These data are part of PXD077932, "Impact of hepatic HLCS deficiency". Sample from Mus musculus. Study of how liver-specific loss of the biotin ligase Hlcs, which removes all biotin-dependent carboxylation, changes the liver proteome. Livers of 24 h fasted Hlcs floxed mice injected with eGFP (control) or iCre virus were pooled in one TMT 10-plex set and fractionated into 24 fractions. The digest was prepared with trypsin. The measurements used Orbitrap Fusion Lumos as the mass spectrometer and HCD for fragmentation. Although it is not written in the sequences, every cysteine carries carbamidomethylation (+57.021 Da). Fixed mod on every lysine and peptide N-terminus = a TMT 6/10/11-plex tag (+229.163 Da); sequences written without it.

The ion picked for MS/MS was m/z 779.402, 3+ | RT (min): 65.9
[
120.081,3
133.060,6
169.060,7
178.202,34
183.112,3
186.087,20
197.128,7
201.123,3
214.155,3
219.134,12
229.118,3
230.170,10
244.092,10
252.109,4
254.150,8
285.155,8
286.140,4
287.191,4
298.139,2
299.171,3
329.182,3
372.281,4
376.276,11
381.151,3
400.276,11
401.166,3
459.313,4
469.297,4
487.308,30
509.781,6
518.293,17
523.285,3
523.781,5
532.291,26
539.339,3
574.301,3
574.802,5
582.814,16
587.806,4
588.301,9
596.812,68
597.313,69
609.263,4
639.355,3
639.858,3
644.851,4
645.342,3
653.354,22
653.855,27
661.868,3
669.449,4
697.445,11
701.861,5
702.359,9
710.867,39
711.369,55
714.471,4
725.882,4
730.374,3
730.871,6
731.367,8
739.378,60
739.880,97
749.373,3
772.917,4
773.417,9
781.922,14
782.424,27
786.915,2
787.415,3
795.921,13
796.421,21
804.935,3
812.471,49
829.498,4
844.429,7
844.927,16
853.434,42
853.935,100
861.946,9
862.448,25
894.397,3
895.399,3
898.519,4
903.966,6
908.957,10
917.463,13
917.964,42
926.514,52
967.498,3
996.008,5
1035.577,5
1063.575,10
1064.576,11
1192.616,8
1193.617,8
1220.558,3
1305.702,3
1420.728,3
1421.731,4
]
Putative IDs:
1. GLSPLDNHELDGLDQVGQIS, probability 0.99
Mods: only the fixed ones
Calculated monoisotopic mass: 2335.1859 Da
Source protein: Liprin-beta-2 (Ppfibp2, O35711)
Residues whose order the peaks leave open: P4-L5, V16-Q18, I19-S20
Interpreted peaks: internal GQ 186.087 | y2-H2O 201.123 | y2 219.134 | internal LD 229.118 | intact tag 230.170 | internal DQ 244.092 | internal NH 252.109 | internal QVG 285.155 | internal LDG 286.140 | b1 287.191 | internal GQI 299.171 | y3-H2O 329.182 | a2 372.281 | internal NHE 381.151 | b2 400.276 | internal DGLD 401.166 | a3 459.313 | b3-H2O 469.297 | b3 487.308 | b8-H2O++ 523.285 | b8-NH3++ 523.781 | b8++ 532.291 | b9-H2O++ 587.806 | b9-NH3++ 588.301 | b9++ 596.812 | b9++ isotope 597.313 | b10++ 653.354 | b10++ isotope 653.855 | a5 669.449 | b5 697.445 | b11-H2O++ 701.861 | b11-NH3++ 702.359 | b11++ 710.867 | b11++ isotope 711.369 | b12-H2O++ 730.374 | b12-NH3++ 730.871 | b12-NH3++ isotope 731.367 | b12++ 739.378 | b12++ isotope 739.880 | b13-H2O++ 786.915 | b13-H2O++ isotope 787.415 | b13++ 795.921 | b13++ isotope 796.421 | b6 812.471 | b14-H2O++ 844.429 | b14-NH3++ 844.927 | b14++ 853.434 | a7 898.519 | b15-NH3++ 908.957 | b15++ 917.463 | b7 926.514 | a8 1035.577 | b8 1063.575 | b8 isotope 1064.576 | b9 1192.616 | b9 isotope 1193.617 | b10 1305.702 | b11 1420.728 | b11 isotope 1421.731